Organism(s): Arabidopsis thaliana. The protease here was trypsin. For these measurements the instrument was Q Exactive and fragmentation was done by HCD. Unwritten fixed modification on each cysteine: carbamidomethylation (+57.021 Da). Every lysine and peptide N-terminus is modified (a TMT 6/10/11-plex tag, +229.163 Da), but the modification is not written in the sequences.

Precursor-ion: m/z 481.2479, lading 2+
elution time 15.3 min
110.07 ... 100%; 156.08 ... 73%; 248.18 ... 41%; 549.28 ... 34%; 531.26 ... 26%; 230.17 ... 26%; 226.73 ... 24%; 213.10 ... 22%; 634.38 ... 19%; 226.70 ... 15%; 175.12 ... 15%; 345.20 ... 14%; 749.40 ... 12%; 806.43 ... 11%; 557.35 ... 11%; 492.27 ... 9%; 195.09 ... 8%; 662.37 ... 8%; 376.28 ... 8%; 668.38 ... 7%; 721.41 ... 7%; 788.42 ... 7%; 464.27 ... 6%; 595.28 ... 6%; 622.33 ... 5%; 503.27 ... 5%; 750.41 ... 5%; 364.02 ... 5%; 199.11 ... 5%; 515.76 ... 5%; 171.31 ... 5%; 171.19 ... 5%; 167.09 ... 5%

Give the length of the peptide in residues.
It contains 7 residues.

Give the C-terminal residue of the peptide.
Histidine, i.e. H.

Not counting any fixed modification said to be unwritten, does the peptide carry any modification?
No, nothing to report.

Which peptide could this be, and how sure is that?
{"DFGLSGH": "99%"}

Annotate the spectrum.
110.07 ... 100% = H immonium; 156.08 ... 73% = y1; 248.18 ... 41% = unknown; 549.28 ... 34% = b3; 531.26 ... 26% = unknown; 230.17 ... 26% = intact tag; 226.73 ... 24% = unknown; 213.10 ... 22% = y2; 634.38 ... 19% = a4; 226.70 ... 15% = unknown; 175.12 ... 15% = unknown; 345.20 ... 14% = b1; 749.40 ... 12% = b5; 806.43 ... 11% = b6; 557.35 ... 11% = unknown; 492.27 ... 9% = b2; 195.09 ... 8% = y2-H2O; 662.37 ... 8% = b4; 376.28 ... 8% = unknown; 668.38 ... 7% = unknown; 721.41 ... 7% = a5; 788.42 ... 7% = b6-H2O; 464.27 ... 6% = a2; 595.28 ... 6% = unknown; 622.33 ... 5% = unknown; 503.27 ... 5% = unknown; 750.41 ... 5% = b5 iso1; 364.02 ... 5% = unknown; 199.11 ... 5% = unknown; 515.76 ... 5% = unknown; 171.31 ... 5% = unknown; 171.19 ... 5% = unknown; 167.09 ... 5% = unknown

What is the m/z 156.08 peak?
The m/z 156.08 peak is y1, meaning the last residue (H), charge 1+.

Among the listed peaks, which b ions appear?
b1, b2, b3, b4, b5 and b6.

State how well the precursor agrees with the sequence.
Theory gives m/z 481.2507; the error is then -5.8 ppm.

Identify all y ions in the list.
y1 and y2.